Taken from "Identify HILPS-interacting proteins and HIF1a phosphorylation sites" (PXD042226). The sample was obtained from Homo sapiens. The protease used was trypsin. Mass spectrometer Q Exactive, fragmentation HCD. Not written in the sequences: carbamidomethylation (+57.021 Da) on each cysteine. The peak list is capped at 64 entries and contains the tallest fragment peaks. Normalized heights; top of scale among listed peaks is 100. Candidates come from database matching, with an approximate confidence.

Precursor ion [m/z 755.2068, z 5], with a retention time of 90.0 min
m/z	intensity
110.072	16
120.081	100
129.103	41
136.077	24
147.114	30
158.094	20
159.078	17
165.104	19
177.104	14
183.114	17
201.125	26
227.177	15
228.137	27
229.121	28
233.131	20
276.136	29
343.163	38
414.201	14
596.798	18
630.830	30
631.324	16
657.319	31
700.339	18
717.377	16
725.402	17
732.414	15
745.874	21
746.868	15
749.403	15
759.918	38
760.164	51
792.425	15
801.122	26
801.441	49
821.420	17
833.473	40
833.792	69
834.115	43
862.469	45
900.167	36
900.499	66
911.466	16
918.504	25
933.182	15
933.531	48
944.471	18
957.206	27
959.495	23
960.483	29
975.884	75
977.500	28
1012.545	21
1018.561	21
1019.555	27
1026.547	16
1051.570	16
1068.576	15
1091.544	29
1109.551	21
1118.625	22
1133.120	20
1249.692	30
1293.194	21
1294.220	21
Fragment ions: 110.072 immonium H | 120.081 immonium F | 129.103 y1-H2O | 136.077 immonium Y | 147.114 y1 | 201.125 a2 | 228.137 internal GAV | 229.121 b2 | 343.163 b3 | 414.201 b4 | 725.402 y7 | 745.874 b15-H2O++ | 801.122 y22+++ | 833.473 y23+++ | 862.469 y24+++ | 900.167 y25+++ | 900.499 y25+++ 13C | 933.182 y26+++ | 975.884 y28+++ | 1018.561 y29+++ | 1091.544 b21-NH3++ | 1249.692 y23++ | 1293.194 y24++
Putative peptide: LDNASAFQGAVISPHYDSLLVKVIAHGKDHPTAATK
Match confidence: probable, 90%
Could also be: none
Precursor mass error: +6.1 ppm; Share of listed intensity explained: 44%; Cleavages seen: 12 of 35; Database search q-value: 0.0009; Species: Homo sapiens